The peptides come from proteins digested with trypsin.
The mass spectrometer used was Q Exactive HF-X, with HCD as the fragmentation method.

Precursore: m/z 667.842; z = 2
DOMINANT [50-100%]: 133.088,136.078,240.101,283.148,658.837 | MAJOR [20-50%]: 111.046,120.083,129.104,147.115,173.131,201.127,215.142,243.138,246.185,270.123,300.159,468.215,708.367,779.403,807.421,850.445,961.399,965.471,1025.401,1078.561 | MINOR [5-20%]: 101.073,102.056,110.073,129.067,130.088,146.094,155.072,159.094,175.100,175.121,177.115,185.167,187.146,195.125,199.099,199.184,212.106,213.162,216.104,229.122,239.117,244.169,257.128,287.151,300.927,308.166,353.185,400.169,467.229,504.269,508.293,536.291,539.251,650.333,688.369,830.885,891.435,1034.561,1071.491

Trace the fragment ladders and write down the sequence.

Charge 2+ and m/z 667.842 put the neutral mass of the precursor at 1333.669 Da.

The y ions, taken from the C-terminus, build up from water plus a proton (19.018):
y1 147.115: +128.097 = K
y2 246.185: +99.070 = V
y4 504.269: +258.084 = a mass that would fit E + E
y6 708.367: +204.098 = perhaps F + G (order unknown)
y7 779.403: +71.036 = A
y8 850.445: +71.042 = A
y9 965.471: +115.026 = D
y10 1078.561: +113.090 = L/I
Spacing between the final y ion and MH+: 256.12 = a mass that would fit Q + Q

So far the sequence reads [256.12 Da]LDAA[204.098 Da][258.084 Da]VK, with masses in place of the unread parts. Read L as L or I.

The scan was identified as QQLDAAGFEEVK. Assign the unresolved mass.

256.12 = QQ (calculated 256.117)
204.098 = GF (calculated 204.090)
258.084 = EE (calculated 258.085)
Calculated mass 1333.651 Da; observed 1333.669 Da.

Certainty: near certain
Peak labels:
y(1): 147.115
y(2): 246.185
y(4): 504.269
y(6): 708.367
y(7): 779.403
y(8): 850.445
y(9): 965.471
y(10): 1078.561
b(2): 257.128
y(1)-H2O: 129.104
y(1)-NH3: 130.088
b(2)-H2O: 239.117
b(2)-NH3: 240.101
b(3)-NH3: 353.185
b(4)-H2O: 467.229
b(4)-NH3: 468.215
b(5)-NH3: 539.251
b(10)-H2O: 1071.491
a(1): 101.073
parent-H2O^2+: 658.837
internal LDA: 300.159
Imm-E: 102.056
Imm-F: 120.083